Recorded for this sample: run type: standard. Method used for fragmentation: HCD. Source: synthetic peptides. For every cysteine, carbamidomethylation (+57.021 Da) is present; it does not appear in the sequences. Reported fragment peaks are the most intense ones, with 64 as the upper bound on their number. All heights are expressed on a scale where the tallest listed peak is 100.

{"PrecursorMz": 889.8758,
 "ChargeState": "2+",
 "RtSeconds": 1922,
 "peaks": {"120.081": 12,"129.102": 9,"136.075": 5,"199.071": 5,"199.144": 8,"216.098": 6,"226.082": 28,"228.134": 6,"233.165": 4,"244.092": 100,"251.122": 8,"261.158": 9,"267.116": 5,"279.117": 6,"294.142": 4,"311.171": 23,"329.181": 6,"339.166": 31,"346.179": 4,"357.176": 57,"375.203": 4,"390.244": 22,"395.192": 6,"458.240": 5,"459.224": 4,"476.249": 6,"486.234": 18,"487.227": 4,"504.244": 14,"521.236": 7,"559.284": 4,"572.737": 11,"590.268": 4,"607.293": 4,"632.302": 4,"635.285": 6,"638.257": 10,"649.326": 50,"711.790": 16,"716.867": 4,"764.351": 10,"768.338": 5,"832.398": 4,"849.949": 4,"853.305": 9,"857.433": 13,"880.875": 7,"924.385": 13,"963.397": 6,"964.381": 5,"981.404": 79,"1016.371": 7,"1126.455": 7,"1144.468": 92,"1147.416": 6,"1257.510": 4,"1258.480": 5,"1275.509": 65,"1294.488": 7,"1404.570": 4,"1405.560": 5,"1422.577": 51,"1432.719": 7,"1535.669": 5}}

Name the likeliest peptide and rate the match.
ENIFMYGCDGSDRSK
ID confidence: near certain
Other contenders: none found

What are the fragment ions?
390.244 y3
649.326 y6
764.351 y7
924.385 y8
981.404 y9
1144.468 y10
572.737 y10²⁺
1275.509 y11
638.257 y11²⁺
1422.577 y12
711.790 y12²⁺
1535.669 y13
768.338 y13²⁺
244.092 b2
357.176 b3
504.244 b4
635.285 b5
129.102 y1-H2O
632.302 y6-NH3
963.397 y9-H2O
964.381 y9-NH3
1126.455 y10-H2O
1258.480 y11-NH3
1404.570 y12-H2O
1405.560 y12-NH3
226.082 b2-H2O
339.166 b3-H2O
486.234 b4-H2O
216.098 a2
329.181 a3
476.249 a4
607.293 a5
880.875 p-H2O²⁺
228.134 int. NI
233.165 int. IF-CO
251.122 int. FM-CO
261.158 int. IF
279.117 int. FM
375.203 int. NIF
120.081 immonium F
136.075 immonium Y

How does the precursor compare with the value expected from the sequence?
Computed m/z 889.8773, giving -1.6 ppm error.

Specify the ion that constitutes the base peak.
The signal at m/z 244.092 is annotated b2: the first 2 residues (EN), charge 1+.

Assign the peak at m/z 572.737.
m/z 572.737 is y10²⁺: the last 10 residues (YGCDGSDRSK), charge 2+.